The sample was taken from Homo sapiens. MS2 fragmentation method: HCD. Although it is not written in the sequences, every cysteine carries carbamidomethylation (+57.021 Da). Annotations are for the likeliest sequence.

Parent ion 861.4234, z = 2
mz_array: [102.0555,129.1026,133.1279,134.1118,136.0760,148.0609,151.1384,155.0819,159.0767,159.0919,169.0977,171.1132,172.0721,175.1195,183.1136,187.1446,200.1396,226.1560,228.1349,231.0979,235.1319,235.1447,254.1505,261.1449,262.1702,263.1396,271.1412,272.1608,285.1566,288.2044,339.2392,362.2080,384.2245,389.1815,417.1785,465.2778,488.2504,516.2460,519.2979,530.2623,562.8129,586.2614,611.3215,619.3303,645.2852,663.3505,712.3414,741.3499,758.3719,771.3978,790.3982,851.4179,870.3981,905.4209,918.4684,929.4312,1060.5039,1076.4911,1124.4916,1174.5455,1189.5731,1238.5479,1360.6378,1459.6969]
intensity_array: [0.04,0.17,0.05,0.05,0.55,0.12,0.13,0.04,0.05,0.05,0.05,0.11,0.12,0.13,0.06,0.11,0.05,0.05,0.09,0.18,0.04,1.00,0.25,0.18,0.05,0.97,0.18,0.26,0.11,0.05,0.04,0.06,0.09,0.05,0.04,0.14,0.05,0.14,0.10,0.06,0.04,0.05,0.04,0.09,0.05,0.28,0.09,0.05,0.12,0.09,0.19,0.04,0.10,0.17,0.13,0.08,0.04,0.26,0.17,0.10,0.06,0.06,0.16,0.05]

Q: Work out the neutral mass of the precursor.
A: The value is 1720.832 Da, the product of (m/z − 1.00728) and 2.

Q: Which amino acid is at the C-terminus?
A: Glutamate (E)

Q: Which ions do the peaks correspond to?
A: 148.0609 y1+ +E | 261.1449 y2+ +L | 619.3303 y5+ +KTE | 790.3982 y7+ +GN | 905.4209 y8+ +N(deam) | 1076.4911 y10+ +GN | 1189.5731 y11+ +L | 1360.6378 y13+ +GN | 1459.6969 y14+ +V | 263.1396 b2+ +VY | 362.2080 b3+ +V | 516.2460 b5-NH3+ | 235.1447 a2+ | 171.1132 int. LG | 172.0721 int. GN | 200.1396 int. NL-CO | 228.1349 int. NL | 231.0979 int. TE | 271.1412 int. VGN | 285.1566 int. GNL | 384.2245 int. VGNL | 102.0555 imm E | 136.0760 imm Y

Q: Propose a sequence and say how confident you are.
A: VYVGNLGNN(deam)GNKTELE (confident)

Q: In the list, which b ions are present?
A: b2 and b3.

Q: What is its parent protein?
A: Serine/arginine-rich splicing factor 3 (SRSF3, P84103), residues 12 to 27.

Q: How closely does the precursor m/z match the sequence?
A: The calculated value is m/z 861.4207, and the resulting error is +3.2 ppm.